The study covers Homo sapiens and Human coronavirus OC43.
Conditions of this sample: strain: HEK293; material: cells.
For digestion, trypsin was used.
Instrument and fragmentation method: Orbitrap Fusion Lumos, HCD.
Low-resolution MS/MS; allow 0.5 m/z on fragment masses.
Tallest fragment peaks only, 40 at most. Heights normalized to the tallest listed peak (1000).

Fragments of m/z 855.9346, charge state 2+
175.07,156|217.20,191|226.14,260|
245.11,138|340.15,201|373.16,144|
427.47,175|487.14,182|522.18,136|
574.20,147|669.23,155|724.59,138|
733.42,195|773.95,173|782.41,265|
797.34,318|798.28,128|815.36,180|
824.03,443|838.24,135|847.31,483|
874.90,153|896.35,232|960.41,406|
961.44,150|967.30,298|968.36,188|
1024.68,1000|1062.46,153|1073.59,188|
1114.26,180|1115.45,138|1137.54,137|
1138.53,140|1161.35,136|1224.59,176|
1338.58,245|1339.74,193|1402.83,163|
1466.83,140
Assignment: FPQNSIGAVGSAM(+15.99)FLR (very strong, 99%)
Molecular formula: C76H119N21O22S
Error: -0.7 ppm
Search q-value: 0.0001
Protein: Neurofibromin (NF1, P21359)
Protein's organism: Homo sapiens
Residues whose order the peaks leave open: G10-L15
Annotated peaks:
175.07,156 y1+|217.20,191 a2+|226.14,260 unassigned|
245.11,138 b2+|340.15,201 unassigned|373.16,144 b3+|
427.47,175 unassigned|487.14,182 b4+|522.18,136 unassigned|
574.20,147 b5+|669.23,155 b6-H2O+|724.59,138 unassigned|
733.42,195 unassigned|773.95,173 unassigned|782.41,265 y15++|
797.34,318 y7+|798.28,128 unassigned|815.36,180 b8+|
824.03,443 unassigned|838.24,135 unassigned|847.31,483 precursor-H2O++|
874.90,153 unassigned|896.35,232 y8+|960.41,406 unassigned|
961.44,150 unassigned|967.30,298 y9+|968.36,188 y9+ iso1|
1024.68,1000 y10+|1062.46,153 unassigned|1073.59,188 unassigned|
1114.26,180 unassigned|1115.45,138 unassigned|1137.54,137 y11+|
1138.53,140 unassigned|1161.35,136 unassigned|1224.59,176 y12+|
1338.58,245 y13+|1339.74,193 y13+ iso1|1402.83,163 unassigned|
1466.83,140 y14+